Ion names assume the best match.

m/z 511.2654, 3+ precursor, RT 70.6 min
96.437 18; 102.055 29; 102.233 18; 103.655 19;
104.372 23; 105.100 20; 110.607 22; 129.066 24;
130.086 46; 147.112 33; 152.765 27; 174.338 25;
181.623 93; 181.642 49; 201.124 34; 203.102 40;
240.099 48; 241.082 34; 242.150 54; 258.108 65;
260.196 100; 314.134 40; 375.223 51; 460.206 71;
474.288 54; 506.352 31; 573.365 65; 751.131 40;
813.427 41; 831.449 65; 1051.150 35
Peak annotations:
ion	m/z
y1	147.112
y2	260.196
y3	375.223
y4	474.288
y5	573.365
y7	831.449
b2	203.102
b4	460.206
y1-NH3	130.086
y7-H2O	813.427
b3-H2O	314.134
int EQ-H2O	240.099
int QL	242.150
int EQ	258.108
imm E	102.055
Matches: {"TTEQLQEEVVDLK": "99%"}
Molecular formula: C65H110N16O26; Theoretical neutral mass: 1530.7777 Da; Mass error: -2.2 ppm; Backbone bonds with an ion: 8 of 12; Measured neutral mass: 1530.774 Da

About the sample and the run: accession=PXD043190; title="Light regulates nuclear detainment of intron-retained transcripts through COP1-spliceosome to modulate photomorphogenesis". Source species: Arabidopsis thaliana. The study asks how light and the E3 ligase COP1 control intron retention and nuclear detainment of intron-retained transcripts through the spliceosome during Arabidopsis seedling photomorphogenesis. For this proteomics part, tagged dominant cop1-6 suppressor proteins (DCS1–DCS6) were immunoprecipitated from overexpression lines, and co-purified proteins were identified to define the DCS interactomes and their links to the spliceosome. Sample conditions: genotype: DCS2 overexpression (YFP tag); treatment: immunoprecipitation bait DCS2 (YFP tag). The digestion used trypsin. Tandem mass spectra were obtained on Orbitrap Fusion by means of HCD fragmentation.